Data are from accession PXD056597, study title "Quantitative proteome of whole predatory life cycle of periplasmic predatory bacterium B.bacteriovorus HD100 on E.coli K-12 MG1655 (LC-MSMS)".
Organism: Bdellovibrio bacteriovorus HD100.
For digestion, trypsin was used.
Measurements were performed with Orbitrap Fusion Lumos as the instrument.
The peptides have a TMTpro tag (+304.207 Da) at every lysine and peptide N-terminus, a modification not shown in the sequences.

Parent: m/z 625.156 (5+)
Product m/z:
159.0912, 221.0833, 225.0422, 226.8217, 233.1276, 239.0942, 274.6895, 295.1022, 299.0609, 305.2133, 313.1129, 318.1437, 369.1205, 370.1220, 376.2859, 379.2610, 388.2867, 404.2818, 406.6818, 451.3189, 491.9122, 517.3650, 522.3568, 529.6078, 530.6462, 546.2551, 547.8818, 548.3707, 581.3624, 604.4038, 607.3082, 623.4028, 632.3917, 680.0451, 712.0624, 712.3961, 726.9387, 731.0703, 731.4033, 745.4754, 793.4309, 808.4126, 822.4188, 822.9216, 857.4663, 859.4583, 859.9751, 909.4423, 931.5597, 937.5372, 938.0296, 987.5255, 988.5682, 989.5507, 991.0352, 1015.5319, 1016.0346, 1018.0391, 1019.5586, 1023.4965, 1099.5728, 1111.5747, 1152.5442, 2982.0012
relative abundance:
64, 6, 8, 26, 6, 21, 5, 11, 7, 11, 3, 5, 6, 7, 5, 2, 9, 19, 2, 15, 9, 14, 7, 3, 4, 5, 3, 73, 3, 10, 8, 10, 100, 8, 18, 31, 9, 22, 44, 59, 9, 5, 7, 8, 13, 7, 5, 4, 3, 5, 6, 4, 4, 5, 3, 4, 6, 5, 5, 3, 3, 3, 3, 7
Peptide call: VLDIWGPYGLDHEDNKLPK
Posterior probability: 99%
Share of listed intensity explained: 63% | Bonds covered: 10 of 18 | Protein: Electron transfer flavoprotein-ubiquinone oxidoreductase (etf-QO, Q6MPB3) | Residues: 451-469 | Species: Bdellovibrio bacteriovorus
Annotation: 159.0912 imm. W, 274.6895 y2(2+), 305.2133 intact tag, 318.1437 internal GPY, 376.2859 a1, 404.2818 b1, 451.3189 y1, 517.3650 b2, 546.2551 internal PYGLD, 548.3707 y2, 604.4038 y5(2+), 632.3917 b3, 712.0624 y13(3+), 712.3961 y13(3+) M+1, 731.0703 y14(3+), 731.4033 y14(3+) M+1, 745.4754 b4, 931.5597 b5, 937.5372 y11(2+), 988.5682 b6